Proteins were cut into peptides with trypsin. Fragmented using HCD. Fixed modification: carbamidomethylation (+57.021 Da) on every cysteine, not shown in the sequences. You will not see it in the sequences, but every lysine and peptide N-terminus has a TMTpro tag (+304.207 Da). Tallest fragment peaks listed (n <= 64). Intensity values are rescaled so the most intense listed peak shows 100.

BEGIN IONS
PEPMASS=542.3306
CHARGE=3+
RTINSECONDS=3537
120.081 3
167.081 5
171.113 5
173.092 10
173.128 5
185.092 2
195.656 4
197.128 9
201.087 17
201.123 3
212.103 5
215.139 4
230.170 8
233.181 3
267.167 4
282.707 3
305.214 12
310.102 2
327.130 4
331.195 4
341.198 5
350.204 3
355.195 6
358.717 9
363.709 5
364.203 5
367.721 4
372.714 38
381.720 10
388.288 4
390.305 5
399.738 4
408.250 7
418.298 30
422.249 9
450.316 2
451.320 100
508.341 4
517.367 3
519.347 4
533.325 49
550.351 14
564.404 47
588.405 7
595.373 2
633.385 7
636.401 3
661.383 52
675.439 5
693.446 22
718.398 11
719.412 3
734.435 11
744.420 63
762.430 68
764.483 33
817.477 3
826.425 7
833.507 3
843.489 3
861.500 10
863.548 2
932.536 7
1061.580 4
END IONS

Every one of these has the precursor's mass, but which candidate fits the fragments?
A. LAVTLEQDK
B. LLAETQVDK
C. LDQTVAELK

LDQTVAELK, listed as C.

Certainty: 99%
Fragment matches:
VA internal: 171.113
AE-CO internal: 173.092
TV-CO internal: 173.128
AE internal: 201.087
TV internal: 201.123
y2++: 282.707
whole tag: 305.214
a1: 390.305
b1: 418.298
y1: 451.320
b2: 533.325
y2: 564.404
a3: 633.385
b3: 661.383
y3-H2O: 675.439
y3: 693.446
a4: 734.435
b4-H2O: 744.420
b4: 762.430
y4: 764.483
a5: 833.507
b5-H2O: 843.489
b5: 861.500
y5: 863.548
b6: 932.536
b7: 1061.580